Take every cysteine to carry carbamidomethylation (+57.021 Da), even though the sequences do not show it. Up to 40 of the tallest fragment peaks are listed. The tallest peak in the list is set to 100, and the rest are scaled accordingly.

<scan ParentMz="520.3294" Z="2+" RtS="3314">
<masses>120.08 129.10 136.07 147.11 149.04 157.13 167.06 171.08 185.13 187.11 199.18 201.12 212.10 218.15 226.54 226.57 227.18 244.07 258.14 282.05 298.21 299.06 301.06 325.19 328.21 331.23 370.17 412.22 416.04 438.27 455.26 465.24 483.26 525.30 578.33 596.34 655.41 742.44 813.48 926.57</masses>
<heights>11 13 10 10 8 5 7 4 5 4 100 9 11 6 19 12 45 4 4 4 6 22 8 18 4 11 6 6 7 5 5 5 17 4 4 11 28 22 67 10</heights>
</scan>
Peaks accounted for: 147.11 -> y1, 218.15 -> y2, 331.23 -> y3, 655.41 -> y6, 328.21 -> y6^2, 742.44 -> y7, 813.48 -> y8, 926.57 -> y9, 227.18 -> b2, 298.21 -> b3, 596.34 -> b6, 129.10 -> y1-H2O, 201.12 -> y2-NH3, 578.33 -> b6-H2O, 199.18 -> a2, 157.13 -> LA-CO internal, 185.13 -> LA internal, 212.10 -> PN internal, 325.19 -> PNI internal, 370.17 -> ASPN internal, 412.22 -> SPNI internal, 438.27 -> PNII internal
Peptide candidates:
#1 LLASPNIIAK 0.99
Chemical formula: C48H86N12O13
Calculated monoisotopic mass: 1038.6437 Da
Share of listed intensity explained: 72%
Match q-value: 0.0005
Protein's organism: Fervidobacterium changbaicum
Precursor neutral mass: 1038.644 Da
Order taken from the database: P5-N6

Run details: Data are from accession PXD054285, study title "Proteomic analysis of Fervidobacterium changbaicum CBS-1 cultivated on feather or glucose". Origin (species): Fervidobacterium changbaicum. Sample conditions: strain: CBS-1; genome: CP026721. The peptides come from proteins digested with trypsin. MS instrument: Orbitrap Exploris 480.